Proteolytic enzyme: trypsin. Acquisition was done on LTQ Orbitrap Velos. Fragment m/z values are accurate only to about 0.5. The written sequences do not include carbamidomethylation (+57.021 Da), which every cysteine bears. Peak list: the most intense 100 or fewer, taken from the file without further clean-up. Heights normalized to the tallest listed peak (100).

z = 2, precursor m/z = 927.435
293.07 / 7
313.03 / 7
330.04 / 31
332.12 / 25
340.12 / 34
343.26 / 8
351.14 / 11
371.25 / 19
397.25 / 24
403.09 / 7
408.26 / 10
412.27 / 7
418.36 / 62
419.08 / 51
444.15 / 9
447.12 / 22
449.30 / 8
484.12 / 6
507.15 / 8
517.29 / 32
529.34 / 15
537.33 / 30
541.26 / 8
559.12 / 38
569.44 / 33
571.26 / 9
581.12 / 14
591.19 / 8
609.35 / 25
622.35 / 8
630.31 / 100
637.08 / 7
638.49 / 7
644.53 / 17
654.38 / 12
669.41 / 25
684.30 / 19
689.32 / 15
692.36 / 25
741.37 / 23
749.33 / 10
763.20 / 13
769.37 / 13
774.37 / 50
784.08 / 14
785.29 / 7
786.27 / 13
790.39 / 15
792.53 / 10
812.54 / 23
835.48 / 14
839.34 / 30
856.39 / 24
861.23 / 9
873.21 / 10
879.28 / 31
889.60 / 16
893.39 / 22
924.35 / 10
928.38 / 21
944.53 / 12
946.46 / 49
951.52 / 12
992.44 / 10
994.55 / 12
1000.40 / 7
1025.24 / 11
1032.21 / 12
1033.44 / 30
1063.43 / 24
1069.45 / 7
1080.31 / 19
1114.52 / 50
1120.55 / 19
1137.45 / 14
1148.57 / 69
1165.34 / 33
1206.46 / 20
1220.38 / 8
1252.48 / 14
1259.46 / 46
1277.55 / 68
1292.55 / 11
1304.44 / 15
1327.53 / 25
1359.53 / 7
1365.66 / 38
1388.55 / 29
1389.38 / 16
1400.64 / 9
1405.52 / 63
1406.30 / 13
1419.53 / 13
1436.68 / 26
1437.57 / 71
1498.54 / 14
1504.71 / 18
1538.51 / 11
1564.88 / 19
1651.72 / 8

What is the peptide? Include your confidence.
TTFVQEDSGDGSLVGADR
Confidence: 0.99

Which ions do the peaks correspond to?
332.12: b_3-18; 343.26: y_3-18; 418.36: y_4; 449.30: b_4; 517.29: y_5; 630.31: y_6; 689.32: b_6-17; 774.37: y_8; 946.46: y_10; 1033.44: y_11; 1063.43: b_10-17; 1080.31: b_10; 1137.45: b_11; 1148.57: y_12; 1206.46: b_12-18; 1277.55: y_13; 1388.55: y_14-17; 1389.38: y_14-17 iso1; 1405.52: y_14; 1419.53: b_14-17; 1436.68: b_14; 1504.71: y_15

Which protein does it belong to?
Uncharacterized protein (CGC21_23040, A0A504Y2Z1), residues 40 to 57; number of other genes with the same peptide: 2.